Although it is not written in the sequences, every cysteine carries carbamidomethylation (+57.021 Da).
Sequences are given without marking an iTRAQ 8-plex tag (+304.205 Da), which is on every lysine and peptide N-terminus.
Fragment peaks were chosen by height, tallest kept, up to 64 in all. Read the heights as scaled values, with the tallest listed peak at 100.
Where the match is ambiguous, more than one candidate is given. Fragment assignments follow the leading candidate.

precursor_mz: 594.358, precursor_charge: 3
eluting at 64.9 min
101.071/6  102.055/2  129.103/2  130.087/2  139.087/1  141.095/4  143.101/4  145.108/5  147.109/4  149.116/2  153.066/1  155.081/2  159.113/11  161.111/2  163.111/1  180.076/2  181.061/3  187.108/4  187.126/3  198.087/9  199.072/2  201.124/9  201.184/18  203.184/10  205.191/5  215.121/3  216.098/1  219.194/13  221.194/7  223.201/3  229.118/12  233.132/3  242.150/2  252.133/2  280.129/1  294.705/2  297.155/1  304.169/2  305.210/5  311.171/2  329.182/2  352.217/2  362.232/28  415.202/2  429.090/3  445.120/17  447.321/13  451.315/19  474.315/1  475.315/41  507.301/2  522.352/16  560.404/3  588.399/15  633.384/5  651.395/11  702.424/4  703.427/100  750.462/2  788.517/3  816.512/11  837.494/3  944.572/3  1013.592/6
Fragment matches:
| m/z | ion |
|---|---|
| 451.315 | y1 |
| 522.352 | y2 |
| 651.395 | y3 |
| 750.462 | y4 |
| 837.494 | y5 |
| 362.232 | b1 |
| 475.315 | b2 |
| 588.399 | b3 |
| 703.427 | b4 |
| 816.512 | b5 |
| 944.572 | b6 |
| 633.384 | y3-H2O |
| 1013.592 | b7-H2O |
| 447.321 | a2 |
| 560.404 | a3 |
| 788.517 | a5 |
| 159.113 | internal SV-CO |
| 187.108 | internal SV |
| 198.087 | internal QS-H2O |
| 201.124 | internal LD-CO |
| 216.098 | internal QS |
| 229.118 | internal LD |
| 242.150 | internal IQ |
| 311.171 | internal IQS-H2O |
| 329.182 | internal IQS |
| 101.071 | imm. Q |
| 102.055 | imm. E |
| 305.210 | tag ion |
Match: GILDIQSVEAK
Confidence: 0.99
PTMs: only the fixed ones
Molecular formula: C65[13C]14H137N19[15N]2O24
Calculated monoisotopic mass: 1780.0556 Da
Share of listed intensity explained: 71%
Source protein: Small VCP/p97-interacting protein (Svip, P0C0A9)
Precursor neutral mass: 1780.052 Da
Residues the ladder does not order: none

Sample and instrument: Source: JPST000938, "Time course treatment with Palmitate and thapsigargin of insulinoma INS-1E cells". In terms of species, the sample is from Rattus rattus. Sample conditions: material: INS-1E insulinoma cells; strain: INS-1E. Proteins were subjected to digestion with trypsin. Acquisition: HCD on LTQ Orbitrap Velos.